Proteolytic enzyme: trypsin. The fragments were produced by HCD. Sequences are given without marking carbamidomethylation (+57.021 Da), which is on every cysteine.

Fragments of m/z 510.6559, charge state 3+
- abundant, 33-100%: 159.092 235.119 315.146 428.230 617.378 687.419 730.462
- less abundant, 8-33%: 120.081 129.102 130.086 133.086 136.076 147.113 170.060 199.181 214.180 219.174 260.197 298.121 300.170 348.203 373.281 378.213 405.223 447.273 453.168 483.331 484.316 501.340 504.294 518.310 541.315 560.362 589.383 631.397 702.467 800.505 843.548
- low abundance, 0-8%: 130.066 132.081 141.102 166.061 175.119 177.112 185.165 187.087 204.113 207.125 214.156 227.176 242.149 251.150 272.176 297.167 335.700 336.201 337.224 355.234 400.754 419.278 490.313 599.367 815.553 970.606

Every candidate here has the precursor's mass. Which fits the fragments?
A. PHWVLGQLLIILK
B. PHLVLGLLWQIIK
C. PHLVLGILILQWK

B

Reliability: high
Fragment annotation: {"129.102": "y1-H2O", "130.086": "y1-NH3", "147.113": "y1", "159.092": "imm W", "199.181": "int. LL-CO", "207.125": "a2", "214.156": "int. QI-CO", "227.176": "int. LL", "235.119": "b2", "242.149": "int. QI", "251.150": "int. HL", "260.197": "y2", "272.176": "int. LW-CO", "300.170": "int. LW", "315.146": "int. WQ", "335.700": "y5-NH3^2", "348.203": "b3", "355.234": "int. QII", "373.281": "y3", "400.754": "y6^2", "419.278": "a4", "428.230": "int. LWQ", "447.273": "b4", "483.331": "y4-H2O", "484.316": "y4-NH3", "501.340": "y4", "541.315": "int. LLWQ", "560.362": "b5", "589.383": "a6", "599.367": "b6-H2O", "617.378": "b6", "687.419": "y5", "702.467": "a7", "730.462": "b7", "800.505": "y6", "815.553": "a8", "843.548": "b8", "970.606": "y8"}